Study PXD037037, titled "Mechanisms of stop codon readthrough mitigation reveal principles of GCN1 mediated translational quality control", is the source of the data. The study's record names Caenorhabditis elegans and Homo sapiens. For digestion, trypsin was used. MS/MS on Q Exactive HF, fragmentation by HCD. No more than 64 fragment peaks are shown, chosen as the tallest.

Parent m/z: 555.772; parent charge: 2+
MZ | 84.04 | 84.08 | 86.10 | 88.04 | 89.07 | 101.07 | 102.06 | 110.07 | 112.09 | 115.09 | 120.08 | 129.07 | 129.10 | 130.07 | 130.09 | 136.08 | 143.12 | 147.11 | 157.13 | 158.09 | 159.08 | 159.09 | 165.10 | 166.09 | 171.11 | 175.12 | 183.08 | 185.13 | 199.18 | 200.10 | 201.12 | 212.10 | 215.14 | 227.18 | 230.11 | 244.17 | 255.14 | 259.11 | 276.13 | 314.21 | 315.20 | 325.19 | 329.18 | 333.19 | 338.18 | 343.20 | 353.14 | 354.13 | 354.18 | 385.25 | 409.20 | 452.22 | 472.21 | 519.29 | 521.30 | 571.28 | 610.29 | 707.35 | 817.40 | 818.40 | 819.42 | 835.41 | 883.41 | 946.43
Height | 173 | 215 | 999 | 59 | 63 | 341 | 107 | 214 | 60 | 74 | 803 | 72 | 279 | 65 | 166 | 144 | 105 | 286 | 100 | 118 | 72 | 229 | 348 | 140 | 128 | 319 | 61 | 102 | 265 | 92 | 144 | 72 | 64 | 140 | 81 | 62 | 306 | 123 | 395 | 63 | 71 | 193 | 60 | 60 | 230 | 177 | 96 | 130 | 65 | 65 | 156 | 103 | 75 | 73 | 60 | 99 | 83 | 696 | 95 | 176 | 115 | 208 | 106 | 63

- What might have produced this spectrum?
  * FQQPSAGYGR - 0.98

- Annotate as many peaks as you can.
  175.12 (y1 +R), 452.22 (y4 +GYG), 610.29 (y6 +SA), 707.35 (y7 +P), 354.18 (y7^2), 835.41 (y8 +Q), 276.13 (b2 +FQ), 158.09 (y1-17), 817.40 (y8-18), 409.20 (y8-18^2), 946.43 (y9-17), 259.11 (b2-17), 84.04 (Imm-Q-17), 101.07 (Imm-Q), 112.09 (Imm-R-17), 120.08 (Imm-F), 136.08 (Imm-Y)

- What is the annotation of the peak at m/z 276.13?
  The m/z 276.13 peak is b2, meaning the first 2 residues (FQ), charge 1+.

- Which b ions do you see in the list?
  b2.

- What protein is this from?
  Neuropeptide-Like Protein (spig-20, Q95YC6, Caenorhabditis elegans), residues 85 to 94.